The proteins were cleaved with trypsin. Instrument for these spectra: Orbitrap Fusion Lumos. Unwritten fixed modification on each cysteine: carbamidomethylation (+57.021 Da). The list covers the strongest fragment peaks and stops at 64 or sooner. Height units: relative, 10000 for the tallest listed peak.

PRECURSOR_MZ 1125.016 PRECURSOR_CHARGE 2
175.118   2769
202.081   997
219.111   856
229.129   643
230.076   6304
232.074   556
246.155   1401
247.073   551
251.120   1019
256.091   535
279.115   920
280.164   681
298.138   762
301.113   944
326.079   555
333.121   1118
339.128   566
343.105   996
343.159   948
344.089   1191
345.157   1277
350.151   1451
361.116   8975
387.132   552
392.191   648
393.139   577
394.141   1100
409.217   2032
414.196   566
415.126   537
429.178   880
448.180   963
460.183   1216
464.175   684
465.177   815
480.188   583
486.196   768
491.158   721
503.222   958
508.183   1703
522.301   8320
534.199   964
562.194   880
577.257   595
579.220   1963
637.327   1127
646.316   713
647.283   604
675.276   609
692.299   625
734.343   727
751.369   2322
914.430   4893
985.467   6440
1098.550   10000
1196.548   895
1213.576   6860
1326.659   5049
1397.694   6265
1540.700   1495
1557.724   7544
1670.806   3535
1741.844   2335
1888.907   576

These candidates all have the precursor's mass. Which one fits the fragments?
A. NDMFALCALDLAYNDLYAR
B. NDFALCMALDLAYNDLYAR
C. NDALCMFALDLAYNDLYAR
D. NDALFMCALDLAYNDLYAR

A.

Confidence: 99%
Assignments: 175.12 y1, 246.16 y2, 409.22 y3, 522.30 y4, 637.33 y5, 751.37 y6, 914.43 y7, 985.47 y8, 1098.55 y9, 1213.58 y10, 1326.66 y11, 1397.69 y12, 1557.72 y13, 1670.81 y14, 1741.84 y15, 1888.91 y16, 230.08 b2, 361.12 b3, 508.18 b4, 579.22 b5, 692.30 b6, 229.13 y2-NH3, 392.19 y3-NH3, 734.34 y6-NH3, 1196.55 y10-NH3, 1540.70 y13-NH3, 343.11 b3-H2O, 344.09 b3-NH3, 491.16 b4-NH3, 562.19 b5-NH3, 675.28 b6-NH3, 202.08 a2, 333.12 a3, 480.19 a4, 219.11 FA internal, 232.07 CA internal, 247.07 DM internal, 251.12 MF-CO internal, 279.12 MF internal, 343.16 NDL internal, 345.16 ALC internal, 350.15 MFA internal, 393.14 YND internal, 394.14 DMF internal, 460.18 CALD internal, 464.18 AYND internal, 465.18 DMFA internal